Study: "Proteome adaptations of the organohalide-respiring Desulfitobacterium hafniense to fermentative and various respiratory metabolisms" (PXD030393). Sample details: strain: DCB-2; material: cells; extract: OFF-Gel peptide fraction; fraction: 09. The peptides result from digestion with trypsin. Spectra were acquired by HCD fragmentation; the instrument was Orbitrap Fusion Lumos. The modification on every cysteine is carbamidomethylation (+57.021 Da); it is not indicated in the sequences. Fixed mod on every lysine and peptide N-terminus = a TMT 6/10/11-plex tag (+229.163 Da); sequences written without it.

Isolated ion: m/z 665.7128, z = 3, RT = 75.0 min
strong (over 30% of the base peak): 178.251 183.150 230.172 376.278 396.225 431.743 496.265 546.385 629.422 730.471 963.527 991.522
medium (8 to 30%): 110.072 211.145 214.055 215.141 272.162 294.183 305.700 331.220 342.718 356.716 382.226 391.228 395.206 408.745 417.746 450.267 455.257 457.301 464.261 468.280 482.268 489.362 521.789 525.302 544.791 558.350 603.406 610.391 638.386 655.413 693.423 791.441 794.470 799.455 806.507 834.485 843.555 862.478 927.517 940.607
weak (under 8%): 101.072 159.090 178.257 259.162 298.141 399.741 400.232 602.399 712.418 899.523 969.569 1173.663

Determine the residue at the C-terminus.
Lysine [K].

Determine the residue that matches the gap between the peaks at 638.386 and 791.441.
The gap comes to 153.055. The residue that fits is histidine (H) with oxidation, residue mass 153.054.

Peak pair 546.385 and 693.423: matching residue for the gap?
Gap: 147.038 | Match: methionine (M) with oxidation | Residue mass: 147.035

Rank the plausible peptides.
THGIH(+15.99)AEPITM(+15.99)GLK
Confidence: 90%

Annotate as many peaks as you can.
376.278 -> y(1)+ | 489.362 -> y(2)+ | 546.385 -> y(3)+ | 693.423 -> y(4)+ | 794.470 -> y(5)+ | 331.220 -> b(1)+ | 468.280 -> b(2)+ | 525.302 -> b(3)+ | 638.386 -> b(4)+ | 791.441 -> b(5)+ | 396.225 -> b(5)++ | 862.478 -> b(6)+ | 431.743 -> b(6)++ | 991.522 -> b(7)+ | 496.265 -> b(7)++ | 544.791 -> b(8)++ | 629.422 -> y(4)-CH4SO+ | 730.471 -> y(5)-CH4SO+ | 843.555 -> y(6)-CH4SO+ | 940.607 -> y(7)-CH4SO+ | 450.267 -> b(2)-H2O+ | 610.391 -> a(4)+ | 834.485 -> a(6)+ | 963.527 -> a(7)+ | 183.150 -> int. PI-CO | 211.145 -> int. PI | 215.141 -> int. IT | 298.141 -> int. AEP | 395.206 -> int. GIH(+15.99)A | 110.072 -> H immonium | 230.172 -> tag ion

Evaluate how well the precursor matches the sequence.
We calculate m/z 665.7081, so the error is +7.1 ppm.